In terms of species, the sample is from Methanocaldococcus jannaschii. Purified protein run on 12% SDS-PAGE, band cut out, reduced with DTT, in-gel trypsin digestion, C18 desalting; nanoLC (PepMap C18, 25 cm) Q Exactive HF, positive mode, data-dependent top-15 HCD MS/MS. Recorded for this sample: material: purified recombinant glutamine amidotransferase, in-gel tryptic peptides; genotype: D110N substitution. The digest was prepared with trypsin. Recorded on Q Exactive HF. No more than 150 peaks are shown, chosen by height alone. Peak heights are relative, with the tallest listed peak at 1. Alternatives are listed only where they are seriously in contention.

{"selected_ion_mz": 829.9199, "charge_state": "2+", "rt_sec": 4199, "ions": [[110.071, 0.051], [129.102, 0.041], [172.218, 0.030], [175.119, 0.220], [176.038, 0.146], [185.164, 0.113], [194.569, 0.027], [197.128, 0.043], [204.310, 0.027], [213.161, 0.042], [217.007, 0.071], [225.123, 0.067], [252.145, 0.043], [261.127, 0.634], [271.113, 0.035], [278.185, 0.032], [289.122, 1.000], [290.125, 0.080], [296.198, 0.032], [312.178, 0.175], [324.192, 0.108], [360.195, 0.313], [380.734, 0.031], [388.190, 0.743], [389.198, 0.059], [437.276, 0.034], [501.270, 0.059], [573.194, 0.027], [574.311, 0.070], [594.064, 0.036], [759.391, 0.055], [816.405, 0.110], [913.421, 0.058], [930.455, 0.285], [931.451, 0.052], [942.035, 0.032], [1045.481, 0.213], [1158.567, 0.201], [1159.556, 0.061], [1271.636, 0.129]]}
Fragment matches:
175.119 → y1
312.178 → y2
574.311 → y4
759.391 → y6
816.405 → y7
930.455 → y8
1045.481 → y9
1158.567 → y10
176.038 → b1
289.122 → b2
388.190 → b3
501.270 → b4
913.421 → y8-NH3
225.123 → b2-CH4SO
271.113 → b2-H2O
324.192 → b3-CH4SO
437.276 → b4-CH4SO
261.127 → a2
360.195 → a3
185.164 → int. IV-CO
213.161 → int. IV
110.071 → immonium H
290.125 → b2 isotope
931.451 → y8 isotope
Interpretation: [Formyl]-M[Oxidation]IVILDNGGQYVHR (confidence 0.90)
Precursor error: +0.4 ppm
Share of listed intensity explained: 87%
From protein: GMP synthase [glutamine-hydrolyzing] subunit A (guaAA, Q58970)
Position in protein: 1-14
Species: Methanocaldococcus jannaschii